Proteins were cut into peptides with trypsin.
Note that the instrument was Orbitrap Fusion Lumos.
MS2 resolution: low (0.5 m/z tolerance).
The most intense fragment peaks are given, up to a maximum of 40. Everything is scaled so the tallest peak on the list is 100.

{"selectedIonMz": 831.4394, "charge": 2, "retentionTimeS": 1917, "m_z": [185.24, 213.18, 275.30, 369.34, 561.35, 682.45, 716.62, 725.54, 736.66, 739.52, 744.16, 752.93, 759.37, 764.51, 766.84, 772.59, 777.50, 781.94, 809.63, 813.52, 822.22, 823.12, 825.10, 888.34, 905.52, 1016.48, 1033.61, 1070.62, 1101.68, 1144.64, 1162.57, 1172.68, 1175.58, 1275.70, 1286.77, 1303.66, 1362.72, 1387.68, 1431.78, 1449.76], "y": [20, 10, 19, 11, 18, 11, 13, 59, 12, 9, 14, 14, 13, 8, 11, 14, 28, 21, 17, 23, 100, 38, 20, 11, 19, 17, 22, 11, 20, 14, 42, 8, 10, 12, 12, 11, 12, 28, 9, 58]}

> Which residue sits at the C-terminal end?
K, that is, lysine.

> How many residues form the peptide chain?
Peptide length = 15 residues.

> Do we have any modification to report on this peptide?
Negative.

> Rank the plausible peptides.
1. VISSIEQKTDGNDKK [confident, 99%]

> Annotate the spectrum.
y2 +KK (275.30), y5 +GND (561.35), y7 +TD (777.50), y8 +K (905.52), y9 +Q (1033.61), y10 +E (1162.57), y11 +I (1275.70), y12 +S (1362.72), y13 +S (1449.76), y13++ (725.54), y14++ +I (781.94), b2 +VI (213.18), b10 (1101.68), b13 +GND (1387.68), y7-H2O (759.37), y9-NH3 (1016.48), y10-H2O (1144.64), y13-H2O (1431.78), y13-H2O++ (716.62), b4-H2O (369.34), b7-H2O (739.52), a2 (185.24), precursor-H2O++ (822.22)

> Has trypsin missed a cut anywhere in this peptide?
2 skipped, after K8 and K14.

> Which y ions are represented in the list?
y2, y5, y7, y8, y9, y10, y11, y12, y13 and y14.

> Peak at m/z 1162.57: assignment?
m/z 1162.57 is identified as y10, representing the last 10 residues (EQKTDGNDKK), charge 1+.